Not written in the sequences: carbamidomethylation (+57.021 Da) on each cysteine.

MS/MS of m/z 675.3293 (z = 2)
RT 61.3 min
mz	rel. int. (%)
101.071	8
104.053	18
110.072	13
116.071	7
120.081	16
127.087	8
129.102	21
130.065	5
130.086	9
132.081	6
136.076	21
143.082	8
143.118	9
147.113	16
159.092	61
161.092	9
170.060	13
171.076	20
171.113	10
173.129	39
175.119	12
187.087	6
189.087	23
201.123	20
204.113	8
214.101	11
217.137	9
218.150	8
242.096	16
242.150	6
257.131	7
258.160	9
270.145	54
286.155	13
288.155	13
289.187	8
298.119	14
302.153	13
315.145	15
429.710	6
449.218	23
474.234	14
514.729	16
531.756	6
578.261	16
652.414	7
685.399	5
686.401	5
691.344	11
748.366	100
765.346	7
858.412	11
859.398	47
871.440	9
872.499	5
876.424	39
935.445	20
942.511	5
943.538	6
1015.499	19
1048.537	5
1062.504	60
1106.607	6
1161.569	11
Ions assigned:
147.113  y1
218.150  y2
289.187  y3
449.218  y4
578.261  y5
691.344  y6
748.366  y7
876.424  y8
1062.504  y9
531.756  y9++
1161.569  y10
189.087  b2
288.155  b3
474.234  b4
129.102  y1-H2O
130.086  y1-NH3
201.123  y2-NH3
858.412  y8-H2O
859.398  y8-NH3
429.710  y8-H2O++
171.076  b2-H2O
270.145  b3-H2O
161.092  a2
143.082  AA internal
143.118  GL-CO internal
171.113  GL internal
258.160  VW-CO internal
286.155  VW internal
315.145  WQ internal
101.071  immonium Q
159.092  immonium W
Plausible peptides:
1. STVWQGLECAAK (0.99)
Chemical formula: C58H92N16O19S
Monoisotopic mass: 1348.6445 Da
Bonds covered: 10 of 11
Protein match: Spartin (SPART, Q8N0X7)
Protein's organism: Homo sapiens

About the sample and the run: This one is from Homo sapiens. The sample: material: kidney tissue; method: LC-MS/MS, Q Exactive HF. The experiment used HCD for fragmentation.